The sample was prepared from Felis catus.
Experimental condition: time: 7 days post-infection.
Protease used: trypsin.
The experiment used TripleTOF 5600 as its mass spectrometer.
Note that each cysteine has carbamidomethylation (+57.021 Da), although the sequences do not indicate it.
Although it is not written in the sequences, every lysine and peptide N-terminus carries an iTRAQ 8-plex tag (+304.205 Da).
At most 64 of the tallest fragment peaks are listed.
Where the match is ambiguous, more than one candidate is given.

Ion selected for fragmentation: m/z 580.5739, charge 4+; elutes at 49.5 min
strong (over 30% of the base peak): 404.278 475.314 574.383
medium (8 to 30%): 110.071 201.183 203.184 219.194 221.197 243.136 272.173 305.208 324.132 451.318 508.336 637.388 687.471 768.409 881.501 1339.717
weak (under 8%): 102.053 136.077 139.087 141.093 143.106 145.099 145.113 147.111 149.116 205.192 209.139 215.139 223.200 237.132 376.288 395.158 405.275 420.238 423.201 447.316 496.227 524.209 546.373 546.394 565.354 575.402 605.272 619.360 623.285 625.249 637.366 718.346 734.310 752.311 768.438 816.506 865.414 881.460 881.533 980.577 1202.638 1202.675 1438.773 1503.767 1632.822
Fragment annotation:
102.053: imm(E)
110.071: imm(H)
209.139: HV-28 internal
237.132: HV internal
305.208: tag ion
376.288: a1
404.278: b1
447.316: a2
451.318: y1
475.314: b2
508.336: y2
546.394: a3
574.383: b3
619.360: y3-18
637.388: y3
687.471: b4
768.409: y4
816.506: b5
881.501: y5
980.577: y6
1202.675: b9
1339.717: b10
1438.773: b11
1503.767: y11
1632.822: y12
Candidate: VAVLEEAGEHVLMEGK - almost certain
Explained intensity: 63%
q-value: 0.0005
From protein: CS domain-containing protein (NUDCD3, A0ABI7XQ63)
Protein positions: 220-235
Organism: Felis catus